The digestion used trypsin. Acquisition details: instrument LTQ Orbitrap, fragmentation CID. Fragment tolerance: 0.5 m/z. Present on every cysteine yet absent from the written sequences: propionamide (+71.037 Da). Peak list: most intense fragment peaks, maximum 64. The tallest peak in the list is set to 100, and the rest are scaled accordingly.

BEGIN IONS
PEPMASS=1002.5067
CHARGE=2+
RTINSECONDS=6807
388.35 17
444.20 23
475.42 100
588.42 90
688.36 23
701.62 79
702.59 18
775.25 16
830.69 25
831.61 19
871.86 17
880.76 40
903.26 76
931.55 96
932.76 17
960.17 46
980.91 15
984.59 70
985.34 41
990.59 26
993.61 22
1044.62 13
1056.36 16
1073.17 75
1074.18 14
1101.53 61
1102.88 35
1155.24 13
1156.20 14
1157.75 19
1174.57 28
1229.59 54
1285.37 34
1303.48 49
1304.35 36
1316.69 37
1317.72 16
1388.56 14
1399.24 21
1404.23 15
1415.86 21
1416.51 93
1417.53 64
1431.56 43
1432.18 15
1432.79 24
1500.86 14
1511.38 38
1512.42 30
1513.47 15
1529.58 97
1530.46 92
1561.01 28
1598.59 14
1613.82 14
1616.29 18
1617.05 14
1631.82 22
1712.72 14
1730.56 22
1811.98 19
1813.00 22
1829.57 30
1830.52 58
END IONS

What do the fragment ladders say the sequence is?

The precursor at m/z 1002.5067 with charge 2+ has a neutral mass of 2002.999 Da.

Beginning at water plus a proton (19.018), read the y ions from the C-terminus:
y? 388.35: +369.33 = a gap that this step does not resolve
y? 475.42: +87.07 = S
y? 588.42: +113.00 = L/I
y? 701.62: +113.20 = L/I
y? 931.55: +229.93 = tentatively D + D, or E + T, or M + V, order unknown
y? 1044.62: +113.07 = L/I
y? 1101.53: +56.91 = G
y? 1229.59: +128.06 = K/Q
y? 1316.69: +87.10 = S
y? 1431.56: +114.87 = D
y? 1631.82: +200.26 = tentatively A + E, or L/I + S, or T + V, order unknown
Intact peptide (MH+) less the final y ion: 372.19 = tentatively W + W

With a proton (1.007) as the starting point, the b ladder from the N-terminus reads:
b? 444.20: +443.19 = a gap that this step does not resolve
b? 688.36: +244.16 = tentatively D + E, or F + P, or L/I + M, or M(+15.99) + P, order unknown
b? 775.25: +86.89 = S
b? 903.26: +128.01 = K/Q
b? 960.17: +56.91 = G
b? 1073.17: +113.00 = L/I
b? 1174.57: +101.40 = T
b? 1303.48: +128.91 = E
b? 1416.51: +113.03 = L/I
b? 1529.58: +113.07 = L/I
b? 1730.56: +200.98 = tentatively N + S, order unknown
b? 1829.57: +99.01 = V
Beyond the last b ion, up to the whole peptide (MH+, less water): 156.43 = R

Between the cleavages of b 444.20 and y 1631.82, by the precursor mass: 71.01 = A
Between the cleavages of b 444.20 and y 1431.56, by the precursor mass: 129.25 = E
Between the cleavages of b 1730.56 and y 388.35, by the precursor mass: 113.90 = N

Putting the steps together: {372.19}AEDS(K/Q)GLTELLSNVR. This is not a full sequence. I and L are not distinguished.

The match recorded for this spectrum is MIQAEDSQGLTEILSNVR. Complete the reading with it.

372.19 Da is MIQ, whose residues add up to 372.183.
Calculated mass 2002.999 Da; observed 2002.999 Da.

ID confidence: 99%
Interpreted peaks:
- y3+, 388.35
- b4+, 444.20
- y4+, 475.42
- y5+, 588.42
- b6+, 688.36
- y6+, 701.62
- y6+ 13C, 702.59
- b7+, 775.25
- y16++, 880.76
- b8+, 903.26
- y8+, 931.55
- b9+, 960.17
- precursor-H2O++, 993.61
- y9+, 1044.62
- b10-NH3+, 1056.36
- b10+, 1073.17
- b10+ 13C, 1074.18
- y10+, 1101.53
- b11+, 1174.57
- y11+, 1229.59
- b12+, 1303.48
- b12+ 13C, 1304.35
- y12+, 1316.69
- y12+ 13C, 1317.72
- a13+, 1388.56
- b13+, 1416.51
- b13+ 13C, 1417.53
- y13+, 1431.56
- b14+, 1529.58
- b14+ 13C, 1530.46
- b15-H2O+, 1598.59
- y15+, 1631.82
- b16-H2O+, 1712.72
- b16+, 1730.56
- b17+, 1829.57